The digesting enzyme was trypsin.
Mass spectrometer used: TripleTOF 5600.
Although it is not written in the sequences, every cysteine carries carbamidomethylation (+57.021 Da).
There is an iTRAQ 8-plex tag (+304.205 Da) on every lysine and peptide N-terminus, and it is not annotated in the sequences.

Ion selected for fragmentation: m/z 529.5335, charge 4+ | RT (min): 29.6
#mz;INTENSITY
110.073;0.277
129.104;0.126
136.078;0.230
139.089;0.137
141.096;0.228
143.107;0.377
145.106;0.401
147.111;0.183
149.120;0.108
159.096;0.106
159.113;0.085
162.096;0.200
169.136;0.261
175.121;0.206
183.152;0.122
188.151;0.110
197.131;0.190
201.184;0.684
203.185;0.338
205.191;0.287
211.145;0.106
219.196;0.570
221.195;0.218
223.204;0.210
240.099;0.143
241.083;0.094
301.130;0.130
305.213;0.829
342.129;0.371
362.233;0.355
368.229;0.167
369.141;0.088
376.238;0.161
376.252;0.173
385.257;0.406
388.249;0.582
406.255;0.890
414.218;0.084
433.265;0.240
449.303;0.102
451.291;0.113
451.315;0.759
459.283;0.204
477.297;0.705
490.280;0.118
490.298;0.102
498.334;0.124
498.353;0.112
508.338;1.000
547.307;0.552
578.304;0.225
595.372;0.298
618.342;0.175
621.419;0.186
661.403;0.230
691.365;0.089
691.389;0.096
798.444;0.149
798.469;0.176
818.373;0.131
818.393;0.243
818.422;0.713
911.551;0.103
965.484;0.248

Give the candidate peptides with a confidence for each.
AGGGAAEQEELHYIPIR (0.99)

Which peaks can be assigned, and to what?
y1 175.121
y3 385.257
y4 498.334
y5 661.403
y6 798.469
y7 911.551
b1 376.252
b2 433.265
b3 490.298
b4 547.307
b5 618.342
b7 818.422
y3-NH3 368.229
immonium H 110.073
immonium Y 136.078
cleaved tag 305.213

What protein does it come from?
non-specific serine/threonine protein kinase (NEK9, A0ABI7YDG2), residues 40 to 56.

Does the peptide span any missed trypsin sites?
Missed sites: 0.

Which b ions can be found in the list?
b1, b2, b3, b4, b5 and b7.